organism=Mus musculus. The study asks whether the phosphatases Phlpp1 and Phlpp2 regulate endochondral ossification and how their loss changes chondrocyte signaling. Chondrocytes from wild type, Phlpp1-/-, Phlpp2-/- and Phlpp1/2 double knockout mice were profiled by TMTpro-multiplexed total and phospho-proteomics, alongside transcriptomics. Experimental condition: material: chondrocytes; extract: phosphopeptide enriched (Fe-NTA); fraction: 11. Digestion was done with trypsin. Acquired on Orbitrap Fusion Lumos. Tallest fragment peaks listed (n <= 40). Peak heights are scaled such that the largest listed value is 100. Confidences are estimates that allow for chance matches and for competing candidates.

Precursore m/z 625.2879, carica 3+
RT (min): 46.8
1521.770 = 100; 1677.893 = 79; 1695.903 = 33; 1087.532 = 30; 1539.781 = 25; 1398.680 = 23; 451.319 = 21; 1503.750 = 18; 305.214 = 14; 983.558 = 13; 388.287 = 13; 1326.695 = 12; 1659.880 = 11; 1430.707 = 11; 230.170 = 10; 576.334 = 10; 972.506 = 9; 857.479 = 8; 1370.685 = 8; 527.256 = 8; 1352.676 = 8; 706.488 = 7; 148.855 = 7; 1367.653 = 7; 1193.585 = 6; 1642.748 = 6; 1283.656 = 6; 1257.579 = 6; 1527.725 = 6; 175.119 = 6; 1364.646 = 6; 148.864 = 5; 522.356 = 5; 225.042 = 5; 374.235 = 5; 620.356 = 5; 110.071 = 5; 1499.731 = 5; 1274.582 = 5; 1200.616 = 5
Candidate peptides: {"(+304.21)-S(+79.97)HS(+79.97)DNDRFK(+304.21)": "probable, 90%"}
PTMs: a TMTpro tag on the N-terminus, phosphorylation on S1, phosphorylation on S3 and a TMTpro tag on K9 | Molecular formula: C61[13C]14H120N18[15N]4O29P2 | Calculated mass: 1872.8418 Da | Backbone bonds with an ion: 2 of 8 | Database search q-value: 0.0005 | Source protein: Serine/arginine-rich splicing factor 10 (Srsf10, Q9R0U0) | Location: 158-166 | Organism: Mus musculus | Stretches of unproven order: S1-D4, N5-F8
Ions assigned:
110.071,immonium H
305.214,whole tag
451.319,y1
983.558,y5